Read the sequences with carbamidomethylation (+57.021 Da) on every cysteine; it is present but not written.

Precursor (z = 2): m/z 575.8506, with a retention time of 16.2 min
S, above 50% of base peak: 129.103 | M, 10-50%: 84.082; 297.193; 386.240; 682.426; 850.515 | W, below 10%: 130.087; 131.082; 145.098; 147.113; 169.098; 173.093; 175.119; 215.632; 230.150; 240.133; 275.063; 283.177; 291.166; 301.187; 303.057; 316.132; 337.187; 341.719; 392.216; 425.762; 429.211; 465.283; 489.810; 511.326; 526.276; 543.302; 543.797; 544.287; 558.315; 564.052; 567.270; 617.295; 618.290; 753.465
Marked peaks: 84.082 -> imm(K-NH3), 129.103 -> y1-H2O, 130.087 -> y1-NH3, 145.098 -> a2, 147.113 -> y1, 173.093 -> b2, 240.133 -> int. APA, 283.177 -> b3-H2O, 297.193 -> int. KPA, 301.187 -> b3, 337.187 -> int. PAPA, 341.719 -> y7++, 386.240 -> y4, 425.762 -> y9++, 465.283 -> int. PAPAK, 489.810 -> y10++, 682.426 -> y7, 753.465 -> y8, 850.515 -> y9
Proposed sequence: ATKPAPAKPAAK
How sure: confident, 99%
Formula: C52H91N15O14
Monoisotopic mass: 1149.6870 Da
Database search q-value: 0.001
Precursor neutral mass: 1149.687 Da
Peptide ends: one end was not made by the enzyme

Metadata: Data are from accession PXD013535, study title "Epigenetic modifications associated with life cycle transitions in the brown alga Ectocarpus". The material is from Ectocarpus siliculosus. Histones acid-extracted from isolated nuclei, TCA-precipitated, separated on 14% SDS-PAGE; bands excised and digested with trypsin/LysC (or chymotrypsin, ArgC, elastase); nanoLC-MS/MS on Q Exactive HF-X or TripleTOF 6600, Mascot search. Experimental condition: strain: Ec32; material: histones from isolated nuclei; extract: acid-extracted histones, SDS-PAGE gel band, protease digest. Digestion was done with trypsin. Fragmentation: HCD; instrument: Q Exactive HF-X.